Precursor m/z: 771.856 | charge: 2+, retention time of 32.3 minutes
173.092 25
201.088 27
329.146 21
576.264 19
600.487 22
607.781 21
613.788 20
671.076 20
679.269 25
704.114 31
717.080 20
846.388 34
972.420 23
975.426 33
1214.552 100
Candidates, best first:
#1 AEQPAAEAAQADDQK	90%
Mods: none
Molecular formula: C62H99N19O27
Theoretical neutral mass: 1541.6958 Da
Backbone bonds with an ion: 5 of 14
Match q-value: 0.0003
From protein: Tetratricopeptide SHNi-TPR domain-containing protein (CHLRE_06g280800v5, A0A2K3DPL8)
Residues: 116-130
Measured neutral mass: 1541.697 Da
Order not fixed by the main ion series: A1-E2, P4-A6, A8-Q10, A11-K15
Fragment assignments: {"576.264": "y5+", "846.388": "y8+", "975.426": "y9+", "1214.552": "y12+", "607.781": "y12++", "201.088": "b2+", "329.146": "b3+", "173.092": "a2+"}

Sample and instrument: Sample organism: Chlamydomonas reinhardtii. Sample details: material: soluble secretome of mating gametes; extract: SDS-PAGE gel slice, tryptic digest. The enzyme used for digestion was trypsin. The spectra were recorded on Orbitrap Fusion.